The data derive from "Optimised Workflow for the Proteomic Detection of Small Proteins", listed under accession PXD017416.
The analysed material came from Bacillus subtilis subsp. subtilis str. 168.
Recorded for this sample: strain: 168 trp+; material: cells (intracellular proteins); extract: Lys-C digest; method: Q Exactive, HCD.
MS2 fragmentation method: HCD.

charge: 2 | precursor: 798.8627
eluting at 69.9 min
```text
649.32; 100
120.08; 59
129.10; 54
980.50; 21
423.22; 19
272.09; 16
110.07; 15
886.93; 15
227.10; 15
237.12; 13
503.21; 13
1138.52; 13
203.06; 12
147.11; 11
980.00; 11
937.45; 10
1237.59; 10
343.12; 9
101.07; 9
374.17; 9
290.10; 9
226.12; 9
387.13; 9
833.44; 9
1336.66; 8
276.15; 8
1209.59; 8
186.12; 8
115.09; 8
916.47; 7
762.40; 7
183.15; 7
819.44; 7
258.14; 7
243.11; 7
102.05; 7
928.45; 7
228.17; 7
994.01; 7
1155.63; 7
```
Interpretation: SDSAQQM(ox)AIPEFEK
How sure: firm, 99%
Competing matches: none
Formula: C67H105N17O26S; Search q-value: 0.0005; Protein match: Protein AroA(G) (aroA, P39912); Location: 332-345; Precursor neutral mass: 1595.711 Da; Peptide ends: one end was not made by the enzyme
What each peak is: 649.32 = y5+; 120.08 = imm(F); 129.10 = y1-H2O+; 423.22 = y3+; 272.09 = b3-H2O+; 227.10 = int(PE); 503.21 = int(PEFE); 203.06 = b2+; 147.11 = y1+; 343.12 = b4-H2O+; 101.07 = imm(Q); 374.17 = int(PEF); 290.10 = b3+; 833.44 = y7+; 276.15 = y2+; 916.47 = y8-CH4SO+; 762.40 = y6+; 258.14 = y2-H2O+; 102.05 = imm(E)